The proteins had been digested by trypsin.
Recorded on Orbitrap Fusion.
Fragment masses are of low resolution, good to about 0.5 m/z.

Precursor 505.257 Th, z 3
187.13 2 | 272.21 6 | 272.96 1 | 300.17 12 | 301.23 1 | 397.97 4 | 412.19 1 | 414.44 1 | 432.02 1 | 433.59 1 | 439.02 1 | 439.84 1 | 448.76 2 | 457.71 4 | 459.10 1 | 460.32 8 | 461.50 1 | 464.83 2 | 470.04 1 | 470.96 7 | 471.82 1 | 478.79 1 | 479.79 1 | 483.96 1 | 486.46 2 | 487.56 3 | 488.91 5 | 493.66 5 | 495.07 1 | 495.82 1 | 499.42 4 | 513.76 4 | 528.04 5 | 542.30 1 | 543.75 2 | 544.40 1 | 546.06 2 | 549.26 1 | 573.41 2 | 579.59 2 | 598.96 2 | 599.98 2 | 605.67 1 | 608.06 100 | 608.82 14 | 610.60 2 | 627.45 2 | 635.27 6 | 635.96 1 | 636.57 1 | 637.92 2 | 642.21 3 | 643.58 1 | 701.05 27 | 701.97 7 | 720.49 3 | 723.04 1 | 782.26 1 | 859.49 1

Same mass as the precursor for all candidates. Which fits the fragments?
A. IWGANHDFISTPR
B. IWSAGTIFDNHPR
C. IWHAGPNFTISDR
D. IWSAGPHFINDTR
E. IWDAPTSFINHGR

A: IWGANHDFISTPR.

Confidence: confident
Peak annotations:
m/z 300.17: b2+
m/z 397.97: b7++
m/z 460.32: y4+
m/z 461.50: y4+ iso1
m/z 528.04: b9++
m/z 573.41: y5+
m/z 598.96: y11-H2O++
m/z 608.06: y11++
m/z 701.05: y12++
m/z 720.49: y6+